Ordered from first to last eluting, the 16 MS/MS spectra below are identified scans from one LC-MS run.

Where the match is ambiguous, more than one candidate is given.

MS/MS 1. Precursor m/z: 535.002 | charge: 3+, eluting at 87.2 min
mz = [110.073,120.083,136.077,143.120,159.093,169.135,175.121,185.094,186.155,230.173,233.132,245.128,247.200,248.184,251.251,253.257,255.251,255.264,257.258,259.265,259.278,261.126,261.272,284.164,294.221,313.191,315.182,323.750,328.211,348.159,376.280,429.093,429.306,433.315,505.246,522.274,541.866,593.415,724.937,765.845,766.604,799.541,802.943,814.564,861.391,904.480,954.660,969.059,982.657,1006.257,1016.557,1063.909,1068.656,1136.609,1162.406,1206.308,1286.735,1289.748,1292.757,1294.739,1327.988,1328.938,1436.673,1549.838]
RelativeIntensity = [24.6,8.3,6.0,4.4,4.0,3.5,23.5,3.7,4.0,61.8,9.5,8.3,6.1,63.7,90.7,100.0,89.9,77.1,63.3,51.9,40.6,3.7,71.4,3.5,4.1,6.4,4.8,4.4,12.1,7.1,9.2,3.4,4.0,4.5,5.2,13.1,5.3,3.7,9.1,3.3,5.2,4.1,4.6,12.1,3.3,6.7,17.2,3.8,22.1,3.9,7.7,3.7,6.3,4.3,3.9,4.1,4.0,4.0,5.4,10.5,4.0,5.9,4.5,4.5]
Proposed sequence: [+229.1629]-K[+229.1629]LGGPAVPYSR
Confidence: good, 90%
Annotation: 136.08 imm. Y; 175.12 y(1); 230.17 whole tag; 245.13 y(2)-NH3; 294.22 b(1)++; 505.25 y(4)-NH3; 522.27 y(4); 814.56 b(4); 954.66 a(6); 982.66 b(6); 1016.56 y(10)

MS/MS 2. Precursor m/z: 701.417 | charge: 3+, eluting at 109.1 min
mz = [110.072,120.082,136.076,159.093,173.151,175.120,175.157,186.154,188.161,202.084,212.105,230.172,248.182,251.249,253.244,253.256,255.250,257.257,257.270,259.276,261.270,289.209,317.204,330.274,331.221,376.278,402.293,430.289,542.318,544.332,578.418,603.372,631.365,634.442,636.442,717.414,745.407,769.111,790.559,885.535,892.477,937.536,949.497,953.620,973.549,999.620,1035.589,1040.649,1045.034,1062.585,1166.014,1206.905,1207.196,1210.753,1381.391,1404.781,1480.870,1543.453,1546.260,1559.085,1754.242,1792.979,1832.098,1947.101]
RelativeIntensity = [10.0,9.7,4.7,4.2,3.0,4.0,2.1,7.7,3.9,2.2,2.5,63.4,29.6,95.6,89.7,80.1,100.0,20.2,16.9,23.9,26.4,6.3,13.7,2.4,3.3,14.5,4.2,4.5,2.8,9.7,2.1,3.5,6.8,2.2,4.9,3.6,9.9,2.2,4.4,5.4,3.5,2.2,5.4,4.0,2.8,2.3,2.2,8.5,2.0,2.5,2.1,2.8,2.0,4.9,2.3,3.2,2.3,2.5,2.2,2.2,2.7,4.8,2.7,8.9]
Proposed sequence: [+229.1629]-SINSNFGLSYGK[+229.1629]K[+229.1629]
Confidence: good, 90%
Annotation: 120.08 imm. F; 136.08 imm. Y; 230.17 whole tag; 289.21 a(1); 317.20 b(1); 376.28 y(1); 402.29 a(2); 430.29 b(2); 544.33 b(3); 603.37 a(4); 631.37 b(4); 717.41 a(5); 745.41 b(5); 790.56 y(3); 892.48 b(6); 949.50 b(7); 953.62 y(4); 1040.65 y(5); 1062.59 b(8); 1210.75 y(7)

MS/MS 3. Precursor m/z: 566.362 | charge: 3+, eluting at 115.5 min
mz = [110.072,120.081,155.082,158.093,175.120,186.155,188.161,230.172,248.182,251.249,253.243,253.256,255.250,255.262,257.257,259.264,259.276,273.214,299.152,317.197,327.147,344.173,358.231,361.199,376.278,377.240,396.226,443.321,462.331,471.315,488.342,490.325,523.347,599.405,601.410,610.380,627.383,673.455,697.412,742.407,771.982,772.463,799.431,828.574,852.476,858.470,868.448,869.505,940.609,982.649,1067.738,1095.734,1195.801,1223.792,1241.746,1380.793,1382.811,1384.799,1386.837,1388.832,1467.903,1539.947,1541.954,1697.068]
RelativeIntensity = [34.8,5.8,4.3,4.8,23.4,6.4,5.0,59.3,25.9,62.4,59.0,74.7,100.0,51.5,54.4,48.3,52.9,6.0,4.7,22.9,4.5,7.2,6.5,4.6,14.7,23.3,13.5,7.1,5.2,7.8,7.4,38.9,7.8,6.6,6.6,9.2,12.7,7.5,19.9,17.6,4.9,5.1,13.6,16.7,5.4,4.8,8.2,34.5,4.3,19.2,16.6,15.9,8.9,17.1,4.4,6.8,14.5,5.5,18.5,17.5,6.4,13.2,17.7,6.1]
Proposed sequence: [+229.1629]-AGLK[+229.1629]PGIQIWR
Confidence: good, 90%
Annotation: 158.09 y(1)-NH3; 175.12 y(1); 230.17 whole tag; 273.21 a(1); 344.17 y(2)-NH3; 358.23 b(2); 361.20 y(2); 443.32 a(3); 471.32 b(3); 828.57 b(4); 852.48 y(7)-NH3; 869.51 y(7); 982.65 b(6); 1067.74 a(7); 1095.73 b(7); 1195.80 a(8); 1223.79 b(8); 1697.07 p

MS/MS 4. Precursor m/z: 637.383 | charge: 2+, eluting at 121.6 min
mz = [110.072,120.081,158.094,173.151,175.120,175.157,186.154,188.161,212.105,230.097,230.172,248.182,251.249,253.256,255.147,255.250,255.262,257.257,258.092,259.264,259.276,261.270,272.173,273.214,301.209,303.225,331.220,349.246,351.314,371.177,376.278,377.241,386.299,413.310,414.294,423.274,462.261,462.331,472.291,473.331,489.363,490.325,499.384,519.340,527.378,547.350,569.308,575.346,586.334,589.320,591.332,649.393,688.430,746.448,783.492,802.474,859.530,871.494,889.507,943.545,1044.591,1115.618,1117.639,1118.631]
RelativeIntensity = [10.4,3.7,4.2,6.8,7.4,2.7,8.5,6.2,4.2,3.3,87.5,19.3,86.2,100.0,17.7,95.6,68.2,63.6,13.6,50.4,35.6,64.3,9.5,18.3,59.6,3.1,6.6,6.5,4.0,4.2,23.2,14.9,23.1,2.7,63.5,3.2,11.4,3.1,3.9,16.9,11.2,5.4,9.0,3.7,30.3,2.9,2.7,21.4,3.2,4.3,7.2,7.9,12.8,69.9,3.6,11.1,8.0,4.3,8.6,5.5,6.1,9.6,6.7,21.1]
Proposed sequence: [+229.1629]-TMILNSLPR
Confidence: good, 90%
Annotation: 158.09 y(1)-NH3; 175.12 y(1); 230.17 whole tag; 255.15 y(2)-NH3; 272.17 y(2); 303.23 a(1); 331.22 b(1); 462.26 b(2); 472.29 y(4); 547.35 a(3); 569.31 y(5)-NH3; 575.35 b(3); 586.33 y(5); 688.43 b(4); 802.47 b(5); 871.49 b(6)-H2O; 889.51 b(6); 943.55 y(8)

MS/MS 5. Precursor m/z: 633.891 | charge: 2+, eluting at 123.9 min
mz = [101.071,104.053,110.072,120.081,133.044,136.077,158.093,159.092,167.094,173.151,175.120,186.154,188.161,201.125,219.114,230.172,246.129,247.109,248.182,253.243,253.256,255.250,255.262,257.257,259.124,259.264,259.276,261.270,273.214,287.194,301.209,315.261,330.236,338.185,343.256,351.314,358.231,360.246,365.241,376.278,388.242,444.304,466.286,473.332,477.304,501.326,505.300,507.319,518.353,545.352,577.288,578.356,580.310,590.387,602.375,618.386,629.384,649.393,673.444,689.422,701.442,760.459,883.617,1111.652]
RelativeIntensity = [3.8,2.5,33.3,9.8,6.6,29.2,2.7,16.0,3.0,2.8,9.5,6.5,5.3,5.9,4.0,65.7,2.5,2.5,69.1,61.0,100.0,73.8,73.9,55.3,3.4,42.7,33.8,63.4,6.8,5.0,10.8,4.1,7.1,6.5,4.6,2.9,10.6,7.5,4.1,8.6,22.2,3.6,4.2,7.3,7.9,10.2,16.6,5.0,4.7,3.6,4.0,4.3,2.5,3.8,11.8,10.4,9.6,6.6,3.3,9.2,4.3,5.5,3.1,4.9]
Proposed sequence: [+229.1629]-GAFLAAMK[+229.1629]
Confidence: good, 90%
Annotation: 104.05 imm. M; 120.08 imm. F; 230.17 whole tag; 287.19 b(1); 330.24 a(2); 358.23 b(2); 376.28 y(1); 477.30 a(3); 505.30 b(3); 507.32 y(2); 578.36 y(3); 590.39 a(4); 618.39 b(4); 649.39 y(4); 689.42 b(5); 760.46 b(6)

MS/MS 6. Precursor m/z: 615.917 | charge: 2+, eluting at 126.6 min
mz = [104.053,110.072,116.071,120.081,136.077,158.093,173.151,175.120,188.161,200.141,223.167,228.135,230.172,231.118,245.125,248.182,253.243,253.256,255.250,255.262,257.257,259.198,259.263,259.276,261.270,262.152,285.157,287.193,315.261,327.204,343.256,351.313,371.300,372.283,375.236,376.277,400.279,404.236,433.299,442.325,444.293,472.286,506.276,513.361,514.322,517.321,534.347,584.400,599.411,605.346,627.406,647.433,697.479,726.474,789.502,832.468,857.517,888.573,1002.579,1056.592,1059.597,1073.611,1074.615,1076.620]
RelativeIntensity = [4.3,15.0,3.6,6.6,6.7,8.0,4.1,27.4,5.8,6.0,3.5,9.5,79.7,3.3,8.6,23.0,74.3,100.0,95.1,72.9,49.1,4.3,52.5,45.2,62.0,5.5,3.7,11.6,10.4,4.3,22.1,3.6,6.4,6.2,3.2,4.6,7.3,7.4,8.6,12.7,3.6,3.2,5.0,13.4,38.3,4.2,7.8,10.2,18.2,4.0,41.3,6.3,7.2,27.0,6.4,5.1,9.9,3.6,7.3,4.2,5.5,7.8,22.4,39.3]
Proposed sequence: [+229.1629]-LVAALTGK[+229.1629]
Confidence: good, 90%
Annotation: 230.17 whole tag; 315.26 a(1); 343.26 b(1); 376.28 y(1); 433.30 y(2); 442.33 b(2); 513.36 b(3); 517.32 y(3)-NH3; 534.35 y(3); 584.40 b(4); 647.43 y(4); 697.48 b(5); 789.50 y(6); 888.57 y(7)
Apparently also in the isolation window: [+229.1629]-GLNIVMISR (2+, m/z 616.38): 175.12 y(1); 262.15 y(2); 375.24 y(3); 400.28 b(2); 506.28 y(4); 514.32 b(3); 605.35 y(5); 627.41 b(4); 726.47 b(5); 857.52 b(6)

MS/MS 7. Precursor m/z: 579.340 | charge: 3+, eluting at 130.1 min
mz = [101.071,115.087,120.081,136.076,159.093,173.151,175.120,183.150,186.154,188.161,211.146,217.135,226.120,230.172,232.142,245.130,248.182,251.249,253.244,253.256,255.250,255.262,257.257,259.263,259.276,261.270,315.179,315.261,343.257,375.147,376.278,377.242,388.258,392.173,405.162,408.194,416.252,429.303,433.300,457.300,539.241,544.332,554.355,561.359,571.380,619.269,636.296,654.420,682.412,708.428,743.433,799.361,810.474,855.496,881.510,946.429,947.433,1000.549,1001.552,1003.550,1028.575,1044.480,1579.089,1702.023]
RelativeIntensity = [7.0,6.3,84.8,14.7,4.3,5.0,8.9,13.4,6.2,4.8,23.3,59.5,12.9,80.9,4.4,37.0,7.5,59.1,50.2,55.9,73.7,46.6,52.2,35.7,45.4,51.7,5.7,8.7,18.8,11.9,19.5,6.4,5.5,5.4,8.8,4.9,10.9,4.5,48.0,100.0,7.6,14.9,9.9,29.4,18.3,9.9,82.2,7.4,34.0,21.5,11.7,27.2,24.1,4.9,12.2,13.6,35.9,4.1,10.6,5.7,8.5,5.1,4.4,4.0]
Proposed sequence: [+229.1629]-LNPQQAFFQGK[+229.1629]
Confidence: firm, 99%
Annotation: 101.07 imm. Q; 120.08 imm. F; 230.17 whole tag; 315.26 a(1); 343.26 b(1); 376.28 y(1); 429.30 a(2); 433.30 y(2); 457.30 b(2); 544.33 y(3)-NH3; 554.36 b(3); 561.36 y(3); 654.42 a(4); 682.41 b(4); 708.43 y(4); 810.47 b(5); 855.50 y(5); 881.51 b(6); 1028.58 b(7)

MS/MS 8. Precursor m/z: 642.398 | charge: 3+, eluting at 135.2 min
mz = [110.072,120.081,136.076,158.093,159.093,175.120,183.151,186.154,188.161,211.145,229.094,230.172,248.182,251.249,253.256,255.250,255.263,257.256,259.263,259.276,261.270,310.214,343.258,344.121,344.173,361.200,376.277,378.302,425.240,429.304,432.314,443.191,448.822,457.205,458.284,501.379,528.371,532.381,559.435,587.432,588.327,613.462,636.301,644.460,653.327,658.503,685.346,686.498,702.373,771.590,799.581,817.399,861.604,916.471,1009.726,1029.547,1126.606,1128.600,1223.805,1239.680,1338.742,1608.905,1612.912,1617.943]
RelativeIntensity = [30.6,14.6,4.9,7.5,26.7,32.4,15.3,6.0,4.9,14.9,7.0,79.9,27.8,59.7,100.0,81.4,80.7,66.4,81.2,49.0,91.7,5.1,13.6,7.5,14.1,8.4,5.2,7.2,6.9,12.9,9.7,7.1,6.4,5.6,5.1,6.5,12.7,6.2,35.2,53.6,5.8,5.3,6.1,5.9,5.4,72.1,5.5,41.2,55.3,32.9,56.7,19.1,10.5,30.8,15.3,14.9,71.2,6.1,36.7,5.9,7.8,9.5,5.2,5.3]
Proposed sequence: [+229.1629]-K[+229.1629]VLPLVDNNIWR
Confidence: firm, 99%
Annotation: 158.09 y(1)-NH3; 159.09 imm. W; 175.12 y(1); 230.17 whole tag; 310.21 internal-VLP; 344.12 internal-DNN; 344.17 y(2)-NH3; 361.20 y(2); 425.24 internal-PLVD; 443.19 internal-VDNN; 448.82 b(4)++; 457.21 internal-DNNI; 559.44 a(1); 587.43 b(1); 588.33 y(4); 653.33 internal-PLVDNN; 658.50 a(2); 685.35 y(5)-NH3; 686.50 b(2); 702.37 y(5); 771.59 a(3); 799.58 b(3); 817.40 y(6); 916.47 y(7); 1009.73 b(5); 1029.55 y(8); 1126.61 y(9); 1223.81 b(7); 1239.68 y(10); 1338.74 y(11)

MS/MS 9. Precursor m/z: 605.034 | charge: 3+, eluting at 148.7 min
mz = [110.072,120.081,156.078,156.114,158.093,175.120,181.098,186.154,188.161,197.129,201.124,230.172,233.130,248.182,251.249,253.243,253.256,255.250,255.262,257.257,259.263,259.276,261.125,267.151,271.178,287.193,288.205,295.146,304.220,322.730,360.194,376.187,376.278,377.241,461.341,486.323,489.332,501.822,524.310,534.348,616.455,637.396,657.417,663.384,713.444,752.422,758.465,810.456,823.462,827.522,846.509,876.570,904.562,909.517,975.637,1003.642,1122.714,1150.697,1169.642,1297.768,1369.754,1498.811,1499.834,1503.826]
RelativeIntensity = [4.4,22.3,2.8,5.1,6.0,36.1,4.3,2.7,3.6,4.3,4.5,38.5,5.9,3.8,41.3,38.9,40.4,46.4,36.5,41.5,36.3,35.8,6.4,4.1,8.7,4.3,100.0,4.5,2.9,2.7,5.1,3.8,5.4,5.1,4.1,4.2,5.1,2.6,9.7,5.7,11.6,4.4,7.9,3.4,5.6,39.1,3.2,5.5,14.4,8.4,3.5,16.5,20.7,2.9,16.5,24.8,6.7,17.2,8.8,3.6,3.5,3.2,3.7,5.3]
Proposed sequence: [+229.1629]-GK[+229.1629]PYVFFLDIR
Confidence: firm, 99%
Annotation: 120.08 imm. F; 158.09 y(1)-NH3; 175.12 y(1); 230.17 whole tag; 271.18 y(2)-NH3; 287.19 b(1); 288.21 y(2); 322.73 b(2)++; 360.19 internal-PYV; 376.19 internal-FLD; 616.46 a(2); 663.38 y(5); 810.46 y(6); 876.57 a(4); 904.56 b(4); 909.52 y(7); 975.64 a(5); 1003.64 b(5); 1122.71 a(6); 1150.70 b(6); 1169.64 y(9); 1297.77 b(7)

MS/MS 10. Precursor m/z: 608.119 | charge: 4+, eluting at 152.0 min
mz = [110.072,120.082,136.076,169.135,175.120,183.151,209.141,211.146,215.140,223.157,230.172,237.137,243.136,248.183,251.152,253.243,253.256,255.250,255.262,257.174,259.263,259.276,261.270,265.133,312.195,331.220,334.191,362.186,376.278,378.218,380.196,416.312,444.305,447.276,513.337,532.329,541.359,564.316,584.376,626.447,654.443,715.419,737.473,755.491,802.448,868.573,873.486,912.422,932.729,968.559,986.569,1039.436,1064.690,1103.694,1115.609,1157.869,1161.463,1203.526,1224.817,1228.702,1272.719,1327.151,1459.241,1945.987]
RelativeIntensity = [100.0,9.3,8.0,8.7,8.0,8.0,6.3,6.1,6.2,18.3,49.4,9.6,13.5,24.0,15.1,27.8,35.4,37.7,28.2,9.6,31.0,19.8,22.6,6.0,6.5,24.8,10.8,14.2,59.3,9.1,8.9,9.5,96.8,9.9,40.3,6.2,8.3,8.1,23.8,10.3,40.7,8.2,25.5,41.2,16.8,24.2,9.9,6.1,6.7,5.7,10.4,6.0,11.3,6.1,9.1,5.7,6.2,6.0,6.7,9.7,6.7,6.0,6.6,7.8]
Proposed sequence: [+229.1629]-TLPITLPVHLELASMAHK[+229.1629]
Confidence: firm, 99%
Annotation: 110.07 imm. H; 183.15 internal-LP-CO; 209.14 internal-VH-CO; 211.15 internal-LP; 215.14 internal-IT; 223.16 internal-HL-CO; 230.17 whole tag; 237.14 internal-VH; 243.14 internal-LE; 251.15 internal-HL; 257.17 y(2)++; 312.20 internal-PIT; 331.22 b(1); 334.19 internal-PVH; 362.19 internal-HLE-H2O; 376.28 y(1); 380.20 internal-HLE; 416.31 a(2); 444.31 b(2); 447.28 internal-LPVH; 513.34 y(2); 541.36 b(3); 584.38 y(3); 626.45 a(4); 654.44 b(4); 715.42 y(4); 737.47 b(5)-H2O; 755.49 b(5); 802.45 y(5); 868.57 b(6); 873.49 y(6); 968.56 y(7)-H2O; 986.57 y(7); 1064.69 b(8); 1115.61 y(8); 1228.70 y(9)

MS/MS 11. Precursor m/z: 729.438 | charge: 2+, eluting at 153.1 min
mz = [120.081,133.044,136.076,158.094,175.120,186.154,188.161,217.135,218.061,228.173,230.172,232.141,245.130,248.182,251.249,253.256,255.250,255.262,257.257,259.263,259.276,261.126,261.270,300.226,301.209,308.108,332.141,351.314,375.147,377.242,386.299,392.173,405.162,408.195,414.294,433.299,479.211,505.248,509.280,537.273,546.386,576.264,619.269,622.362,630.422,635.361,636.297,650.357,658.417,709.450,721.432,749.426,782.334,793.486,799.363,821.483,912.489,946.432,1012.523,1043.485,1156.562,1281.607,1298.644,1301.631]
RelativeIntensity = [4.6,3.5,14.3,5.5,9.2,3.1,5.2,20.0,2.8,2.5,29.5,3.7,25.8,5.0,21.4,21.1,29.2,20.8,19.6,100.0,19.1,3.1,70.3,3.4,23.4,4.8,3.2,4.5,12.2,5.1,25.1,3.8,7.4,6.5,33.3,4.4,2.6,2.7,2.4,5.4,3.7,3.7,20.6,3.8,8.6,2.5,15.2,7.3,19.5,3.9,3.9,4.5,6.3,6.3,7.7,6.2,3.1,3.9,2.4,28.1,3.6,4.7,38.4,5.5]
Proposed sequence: [+229.1629]-FC[+57.0215]LVYLGK[+229.1629]
Confidence: good, 90%
Annotation: 120.08 imm. F; 133.04 imm. C(cam); 136.08 imm. Y; 230.17 whole tag; 377.24 b(1); 433.30 y(2); 509.28 a(2); 537.27 b(2); 546.39 y(3); 622.36 a(3); 650.36 b(3); 709.45 y(4); 721.43 a(4); 749.43 b(4); 912.49 b(5)

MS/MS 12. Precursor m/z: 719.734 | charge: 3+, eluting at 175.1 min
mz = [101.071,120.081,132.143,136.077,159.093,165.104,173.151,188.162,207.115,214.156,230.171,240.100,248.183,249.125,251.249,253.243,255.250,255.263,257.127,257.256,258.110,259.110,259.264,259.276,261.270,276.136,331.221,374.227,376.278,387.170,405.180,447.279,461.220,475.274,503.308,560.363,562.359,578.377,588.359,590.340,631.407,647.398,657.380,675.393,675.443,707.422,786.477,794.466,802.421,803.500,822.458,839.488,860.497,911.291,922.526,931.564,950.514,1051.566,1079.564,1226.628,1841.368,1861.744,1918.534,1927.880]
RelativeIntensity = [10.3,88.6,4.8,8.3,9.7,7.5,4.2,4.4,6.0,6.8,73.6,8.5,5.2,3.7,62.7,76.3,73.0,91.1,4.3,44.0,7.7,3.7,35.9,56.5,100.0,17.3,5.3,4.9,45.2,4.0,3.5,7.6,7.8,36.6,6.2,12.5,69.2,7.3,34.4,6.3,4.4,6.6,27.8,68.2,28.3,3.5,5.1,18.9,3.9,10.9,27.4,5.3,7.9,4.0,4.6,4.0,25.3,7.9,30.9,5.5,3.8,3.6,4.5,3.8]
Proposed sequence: [+229.1629]-SGTISFQEFQQLWK[+229.1629]
Confidence: firm, 99%
Annotation: 101.07 imm. Q; 120.08 imm. F; 159.09 imm. W; 230.17 whole tag; 374.23 b(2); 376.28 y(1); 387.17 internal-FQE-H2O; 405.18 internal-FQE; 447.28 a(3); 475.27 b(3); 560.36 a(4); 562.36 y(2); 588.36 b(4); 647.40 a(5); 657.38 b(5)-H2O; 675.39 b(5); 675.44 y(3); 786.48 y(4)-NH3; 794.47 a(6); 803.50 y(4); 822.46 b(6); 922.53 a(7); 931.56 y(5); 950.51 b(7); 1051.57 a(8); 1079.56 b(8); 1226.63 b(9)
Apparently also in the isolation window: [+229.1629]-TATSPFFK[+229.1629]VFK[+229.1629]LLETTK[+229.1629] (4+, m/z 719.45): 503.31 b(3); 578.38 y(3); 590.34 b(4); 707.42 y(4)

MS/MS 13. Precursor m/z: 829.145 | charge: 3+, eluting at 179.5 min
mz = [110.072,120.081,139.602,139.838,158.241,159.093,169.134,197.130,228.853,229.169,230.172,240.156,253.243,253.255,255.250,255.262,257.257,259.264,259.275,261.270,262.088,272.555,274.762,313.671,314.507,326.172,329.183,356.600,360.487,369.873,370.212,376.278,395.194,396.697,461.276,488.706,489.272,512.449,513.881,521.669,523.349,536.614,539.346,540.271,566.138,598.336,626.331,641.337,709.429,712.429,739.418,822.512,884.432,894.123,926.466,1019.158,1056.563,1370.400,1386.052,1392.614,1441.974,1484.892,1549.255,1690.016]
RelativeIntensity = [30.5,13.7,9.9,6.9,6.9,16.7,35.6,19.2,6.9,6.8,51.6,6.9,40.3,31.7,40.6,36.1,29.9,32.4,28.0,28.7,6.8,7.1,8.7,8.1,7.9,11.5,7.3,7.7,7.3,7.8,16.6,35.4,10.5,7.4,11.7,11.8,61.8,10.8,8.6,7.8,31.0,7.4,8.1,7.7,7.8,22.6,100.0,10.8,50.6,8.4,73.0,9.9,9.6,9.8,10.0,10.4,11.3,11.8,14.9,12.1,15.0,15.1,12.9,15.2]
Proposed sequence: [+229.1629]-GMAHLPVESLATGGLLWFK[+229.1629]
Confidence: good, 90%
Annotation: 110.07 imm. H; 120.08 imm. F; 159.09 imm. W; 230.17 whole tag; 313.67 b(4)++; 326.17 internal-PVE; 329.18 internal-TGGL; 370.21 b(5)++; 376.28 y(1); 461.28 a(3); 489.27 b(3); 523.35 y(2); 598.34 a(4); 626.33 b(4); 709.43 y(3); 739.42 b(5); 822.51 y(4)

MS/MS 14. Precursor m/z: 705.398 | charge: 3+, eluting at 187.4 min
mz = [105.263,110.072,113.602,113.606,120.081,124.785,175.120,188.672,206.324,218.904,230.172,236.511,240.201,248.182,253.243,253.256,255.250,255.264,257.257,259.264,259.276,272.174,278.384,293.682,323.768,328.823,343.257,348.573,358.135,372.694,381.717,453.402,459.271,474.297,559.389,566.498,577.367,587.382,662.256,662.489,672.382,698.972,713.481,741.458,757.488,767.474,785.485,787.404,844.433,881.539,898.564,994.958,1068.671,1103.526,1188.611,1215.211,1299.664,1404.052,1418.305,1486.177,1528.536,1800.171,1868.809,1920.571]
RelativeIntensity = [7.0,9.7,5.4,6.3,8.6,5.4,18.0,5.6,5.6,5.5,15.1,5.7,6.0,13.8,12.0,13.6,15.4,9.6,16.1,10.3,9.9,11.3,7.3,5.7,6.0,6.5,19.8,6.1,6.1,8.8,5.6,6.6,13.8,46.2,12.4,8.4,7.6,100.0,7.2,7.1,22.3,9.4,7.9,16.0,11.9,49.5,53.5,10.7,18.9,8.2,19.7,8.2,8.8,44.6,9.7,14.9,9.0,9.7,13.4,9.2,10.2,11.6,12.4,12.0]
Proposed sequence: [+229.1629]-LMLPTILGMAGDNVANVR
Confidence: firm, 99%
Annotation: 175.12 y(1); 230.17 whole tag; 343.26 b(1); 358.14 internal-AGDN; 459.27 y(4); 474.30 b(2); 559.39 a(3); 587.38 b(3); 672.38 y(6); 757.49 a(5); 767.47 b(5)-H2O; 785.49 b(5); 787.40 y(7); 844.43 y(8); 898.56 b(6); 1068.67 b(8); 1103.53 y(11)

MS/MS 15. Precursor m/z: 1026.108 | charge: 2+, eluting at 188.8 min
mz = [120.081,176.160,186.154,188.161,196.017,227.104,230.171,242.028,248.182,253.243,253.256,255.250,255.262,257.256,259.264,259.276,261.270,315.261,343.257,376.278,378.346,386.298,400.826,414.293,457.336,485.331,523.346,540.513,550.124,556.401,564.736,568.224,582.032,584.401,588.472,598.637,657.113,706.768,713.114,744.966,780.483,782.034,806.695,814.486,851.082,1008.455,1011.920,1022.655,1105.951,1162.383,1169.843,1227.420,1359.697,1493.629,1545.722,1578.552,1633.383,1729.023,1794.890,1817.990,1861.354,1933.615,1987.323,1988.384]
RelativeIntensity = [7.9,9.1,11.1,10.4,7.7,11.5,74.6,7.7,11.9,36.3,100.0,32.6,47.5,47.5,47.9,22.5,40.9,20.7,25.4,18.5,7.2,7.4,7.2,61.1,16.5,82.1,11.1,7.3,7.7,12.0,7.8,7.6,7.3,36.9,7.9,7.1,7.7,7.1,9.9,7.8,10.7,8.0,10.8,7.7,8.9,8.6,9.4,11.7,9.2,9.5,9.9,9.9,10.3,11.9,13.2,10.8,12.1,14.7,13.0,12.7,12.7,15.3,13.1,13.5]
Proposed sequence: [+229.1629]-LAAVPEFSNLGSLFK[+229.1629]
Confidence: firm, 99%
Annotation: 120.08 imm. F; 230.17 whole tag; 315.26 a(1); 343.26 b(1); 376.28 y(1); 386.30 a(2); 414.29 b(2); 457.34 a(3); 485.33 b(3); 523.35 y(2); 584.40 b(4); 780.48 y(5)

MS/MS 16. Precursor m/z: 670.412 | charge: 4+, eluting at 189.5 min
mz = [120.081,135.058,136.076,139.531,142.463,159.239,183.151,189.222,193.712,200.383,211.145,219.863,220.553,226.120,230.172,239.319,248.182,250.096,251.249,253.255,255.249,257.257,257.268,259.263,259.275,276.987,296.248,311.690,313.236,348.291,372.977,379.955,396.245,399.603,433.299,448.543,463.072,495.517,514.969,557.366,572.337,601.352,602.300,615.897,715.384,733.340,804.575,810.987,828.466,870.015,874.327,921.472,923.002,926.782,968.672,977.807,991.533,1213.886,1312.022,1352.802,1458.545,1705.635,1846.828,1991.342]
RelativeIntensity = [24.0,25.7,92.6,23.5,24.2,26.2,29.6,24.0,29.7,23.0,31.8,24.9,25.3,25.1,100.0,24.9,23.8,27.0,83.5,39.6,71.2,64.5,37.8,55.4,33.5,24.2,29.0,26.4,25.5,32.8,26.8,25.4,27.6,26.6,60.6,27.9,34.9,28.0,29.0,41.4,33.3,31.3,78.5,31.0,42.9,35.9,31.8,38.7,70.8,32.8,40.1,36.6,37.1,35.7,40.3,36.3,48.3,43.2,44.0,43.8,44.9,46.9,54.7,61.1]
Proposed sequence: [+229.1629]-DAADLLYYAQK[+229.1629]PLVIIGK[+229.1629]
Confidence: good, 90%
Annotation: 136.08 imm. Y; 230.17 whole tag; 433.30 y(2); 602.30 b(4); 715.38 b(5); 828.47 b(6); 968.67 y(7); 991.53 b(7)

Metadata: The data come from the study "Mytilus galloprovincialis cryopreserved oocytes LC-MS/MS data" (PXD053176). The sample is from Mytilus galloprovincialis. Conditions of this sample: material: oocytes; multiplexed conditions: seawater control, DMSO 1.5 M, ethylene glycol 1.5 M, each cryoprotectant with flash freezing or monitored slow freezing; fraction: 8. The sample was digested using trypsin. Source instrument: LTQ Orbitrap Elite.